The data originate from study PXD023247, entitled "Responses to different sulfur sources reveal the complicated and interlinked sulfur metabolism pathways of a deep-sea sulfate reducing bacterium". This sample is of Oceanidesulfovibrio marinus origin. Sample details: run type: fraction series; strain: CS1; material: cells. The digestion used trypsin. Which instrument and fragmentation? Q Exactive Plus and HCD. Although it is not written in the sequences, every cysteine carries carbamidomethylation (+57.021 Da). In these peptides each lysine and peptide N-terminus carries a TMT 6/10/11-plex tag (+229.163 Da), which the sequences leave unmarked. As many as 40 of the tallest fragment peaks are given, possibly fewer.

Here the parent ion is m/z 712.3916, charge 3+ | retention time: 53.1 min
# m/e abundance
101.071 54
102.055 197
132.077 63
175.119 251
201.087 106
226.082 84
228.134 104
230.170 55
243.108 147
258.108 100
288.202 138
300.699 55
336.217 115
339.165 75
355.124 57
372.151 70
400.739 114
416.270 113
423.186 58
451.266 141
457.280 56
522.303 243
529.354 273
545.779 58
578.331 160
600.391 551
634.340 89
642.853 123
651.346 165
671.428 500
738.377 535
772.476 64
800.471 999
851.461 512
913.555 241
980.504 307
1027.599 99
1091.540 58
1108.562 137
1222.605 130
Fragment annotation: [(175.119, "y1 +R"), (288.202, "y2 +L"), (451.266, "y3 +Y"), (522.303, "y4 +A"), (651.346, "y5 +E"), (738.377, "y6 +S"), (851.461, "y7 +L"), (980.504, "y8 +E"), (1108.562, "y9 +Q"), (1222.605, "y10 +N"), (416.270, "b2 +SV"), (529.354, "b3 +L"), (600.391, "b4 +A"), (671.428, "b5 +A"), (800.471, "b6 +E"), (913.555, "b7 +L"), (1027.599, "b8 +N"), (1091.540, "y9-NH3"), (545.779, "y9-H2O²⁺"), (772.476, "a6"), (201.087, "int(AE)"), (228.134, "int(LN)"), (243.108, "int(NQ)"), (258.108, "int(QE)"), (372.151, "int(NQE)"), (101.071, "imm. Q"), (102.055, "imm. E"), (230.170, "cleaved tag")]
First choice: SVLAAELNQELSEAYLR, confident, 99%
Theoretical neutral mass: 2134.1473 Da; Precursor error: +2.7 ppm; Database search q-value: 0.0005; From protein: ATP-binding protein (E8L03_03200, A0ABX6NBM4); Residues: 347-363; Taxon: Oceanidesulfovibrio marinus; Order not fixed by the main ion series: S1-V2